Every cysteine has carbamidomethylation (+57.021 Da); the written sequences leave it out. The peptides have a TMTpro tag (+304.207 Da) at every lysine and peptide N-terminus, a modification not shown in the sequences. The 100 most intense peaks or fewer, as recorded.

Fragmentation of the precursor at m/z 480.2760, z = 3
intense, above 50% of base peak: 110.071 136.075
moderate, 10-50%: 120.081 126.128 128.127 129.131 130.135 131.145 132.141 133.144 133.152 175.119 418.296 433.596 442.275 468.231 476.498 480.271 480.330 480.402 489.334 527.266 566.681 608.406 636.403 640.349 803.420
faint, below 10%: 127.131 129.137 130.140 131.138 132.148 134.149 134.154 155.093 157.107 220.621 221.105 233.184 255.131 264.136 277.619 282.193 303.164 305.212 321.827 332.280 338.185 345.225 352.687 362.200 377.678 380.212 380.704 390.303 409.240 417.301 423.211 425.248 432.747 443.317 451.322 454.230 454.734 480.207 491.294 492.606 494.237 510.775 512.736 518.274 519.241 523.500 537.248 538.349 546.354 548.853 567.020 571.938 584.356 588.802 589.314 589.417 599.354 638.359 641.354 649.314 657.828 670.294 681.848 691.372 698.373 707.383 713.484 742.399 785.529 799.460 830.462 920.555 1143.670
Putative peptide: IAFYLSHQR [0.99]
PTMs: only the fixed ones | Formula: C61[13C]7H104N16[15N]2O16 | Theoretical neutral mass: 1437.8053 Da | Precursor mass error: +0.6 ppm | Share of listed intensity explained: 60% | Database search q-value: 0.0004 | Protein match: Toll-like receptor 7 (TLR7, Q9NYK1) | Organism: Homo sapiens | Neutral mass: 1437.806 Da
Annotated peaks:
imm(H): 110.071
imm(F): 120.081
reporter ion: 126.128
reporter ion: 127.131
reporter ion: 128.127
reporter ion: 129.131
reporter ion: 129.137
reporter ion: 130.135
reporter ion: 130.140
reporter ion: 131.138
reporter ion: 131.145
reporter ion: 132.141
reporter ion: 132.148
reporter ion: 133.144
reporter ion: 133.152
reporter ion: 134.149
reporter ion: 134.154
imm(Y): 136.075
y1-H2O: 157.107
y1: 175.119
y3²⁺: 220.621
y4-H2O²⁺: 255.131
y4²⁺: 264.136
intact tag: 305.212
a1: 390.303
b1: 418.296
y3-NH3: 423.211
precursor³⁺: 480.271
b2: 489.334
y4: 527.266
a3: 608.406
b3: 636.403
y5: 640.349
y5 iso1: 641.354
b4: 799.460
y6: 803.420

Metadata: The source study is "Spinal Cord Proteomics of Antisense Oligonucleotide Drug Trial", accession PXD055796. Sampled organism(s): Homo sapiens. The sample: run type: fraction series; material: spinal cord tissue; extract: high-pH reversed-phase peptide fraction; fraction: 28. Proteins were proteolysed with trypsin. Precursors were fragmented using HCD; instrument: Orbitrap Astral.